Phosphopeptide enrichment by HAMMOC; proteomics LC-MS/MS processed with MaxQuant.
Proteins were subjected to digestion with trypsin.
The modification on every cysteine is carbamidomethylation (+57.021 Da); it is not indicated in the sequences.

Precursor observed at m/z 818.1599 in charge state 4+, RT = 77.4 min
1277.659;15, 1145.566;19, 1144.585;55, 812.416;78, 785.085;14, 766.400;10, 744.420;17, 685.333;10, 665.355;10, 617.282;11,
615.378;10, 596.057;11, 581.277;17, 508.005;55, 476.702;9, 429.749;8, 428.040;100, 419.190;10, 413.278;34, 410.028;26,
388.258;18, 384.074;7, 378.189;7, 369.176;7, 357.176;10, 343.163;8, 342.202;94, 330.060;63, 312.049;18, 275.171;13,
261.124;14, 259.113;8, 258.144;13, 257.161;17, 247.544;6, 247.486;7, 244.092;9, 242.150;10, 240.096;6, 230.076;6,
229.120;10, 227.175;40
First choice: LLDVPFTM[+15.9949]ADATTLTEAGYVGEDVENIIQK, tentative
Peak assignments:
342.202 b3+
1144.585 y10+
227.175 b2+
388.258 y3+
744.420 y6+
257.161 y2-H2O+
258.144 y2-NH3+
275.171 y2+
357.176 internal ENI
615.378 y5+
343.163 internal VEN